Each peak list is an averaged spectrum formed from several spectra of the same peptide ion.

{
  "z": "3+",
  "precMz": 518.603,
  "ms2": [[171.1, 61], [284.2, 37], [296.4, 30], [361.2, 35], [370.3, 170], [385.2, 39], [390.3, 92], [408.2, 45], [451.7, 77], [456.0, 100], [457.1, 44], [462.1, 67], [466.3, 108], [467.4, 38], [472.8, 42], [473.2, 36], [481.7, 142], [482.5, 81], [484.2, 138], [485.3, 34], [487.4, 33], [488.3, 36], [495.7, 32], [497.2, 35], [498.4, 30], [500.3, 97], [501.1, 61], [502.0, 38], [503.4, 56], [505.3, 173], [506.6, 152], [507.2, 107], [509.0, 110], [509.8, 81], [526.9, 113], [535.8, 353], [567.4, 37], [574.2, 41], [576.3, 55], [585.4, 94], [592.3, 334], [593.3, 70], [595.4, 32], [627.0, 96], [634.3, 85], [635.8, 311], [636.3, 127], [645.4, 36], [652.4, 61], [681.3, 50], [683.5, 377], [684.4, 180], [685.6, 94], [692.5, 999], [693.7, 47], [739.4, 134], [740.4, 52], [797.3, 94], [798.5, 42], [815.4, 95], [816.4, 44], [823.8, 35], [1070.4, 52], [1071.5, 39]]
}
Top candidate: AVITVPAYFSDSQR 99%
Modifications: none
Elemental formula: C70H108N18O22
Bond coverage: 9 of 13
Source protein: Ribosome-associated molecular chaperone sks2 (sks2, Q10284)
Protein positions: 144-157
Protein's organism: Schizosaccharomyces pombe
Assignments:
y12++ 692.5
y12-H2O++ 683.5
y9++ 535.8
y5 592.3
y11++ 635.8
y4 505.3
y6++ 370.3
b9++ 481.7
y6 739.4
y9-H2O++ 526.9
b5-H2O 466.3
b8 815.4
y10++ 585.4
y3 390.3
y7++ 451.7
y5 13C 593.3
b2 171.1
b7 652.4
y6 13C 740.4
b8 13C 816.4
b9-H2O++ 472.8
b4 385.2
b5-H2O 13C 467.4
b3 284.2
y4-NH3 488.3

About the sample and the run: organism=Schizosaccharomyces pombe. Precursor fragmentation: CID. Fragment m/z values are accurate only to about 0.5.